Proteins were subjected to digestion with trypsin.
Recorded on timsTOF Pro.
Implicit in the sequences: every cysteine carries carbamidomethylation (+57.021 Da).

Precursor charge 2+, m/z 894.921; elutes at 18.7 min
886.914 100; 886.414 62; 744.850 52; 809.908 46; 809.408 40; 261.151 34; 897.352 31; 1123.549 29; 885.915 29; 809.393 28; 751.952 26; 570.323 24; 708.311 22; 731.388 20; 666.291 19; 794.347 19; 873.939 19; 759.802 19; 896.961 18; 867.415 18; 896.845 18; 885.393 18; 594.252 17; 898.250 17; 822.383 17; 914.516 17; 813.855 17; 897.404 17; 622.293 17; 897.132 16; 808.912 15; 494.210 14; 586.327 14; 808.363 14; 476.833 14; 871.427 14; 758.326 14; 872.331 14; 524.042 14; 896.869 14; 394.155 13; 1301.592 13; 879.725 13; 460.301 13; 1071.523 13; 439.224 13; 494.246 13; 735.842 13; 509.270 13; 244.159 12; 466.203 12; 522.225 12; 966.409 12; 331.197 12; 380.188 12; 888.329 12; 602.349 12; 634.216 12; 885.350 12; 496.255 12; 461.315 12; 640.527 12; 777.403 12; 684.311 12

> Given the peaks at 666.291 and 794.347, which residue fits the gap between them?
It works out to 128.056, which fits glutamine (Q) (residue mass 128.059).

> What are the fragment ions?
261.151 is y2, 380.188 is b4-18, 394.155 is int TYE, 439.224 is y7-17^2+, 494.210 is int PHMQ, 494.246 is int KPHM, 594.252 is b10^2+, 602.349 is y5, 666.291 is b6, 708.311 is b12^2+, 731.388 is y6, 735.842 is y12-18^2+, 744.850 is y12^2+, 794.347 is b7, 808.912 is y13^2+, 885.915 is precursor-18^2+, 886.414 is precursor-17^2+, 886.914 is precursor-17^2+ isotope, 1123.549 is y9

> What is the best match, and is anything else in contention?
1) GDKPHMQTYEIDLNK (prob. 0.99)

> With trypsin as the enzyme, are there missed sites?
No missed sites.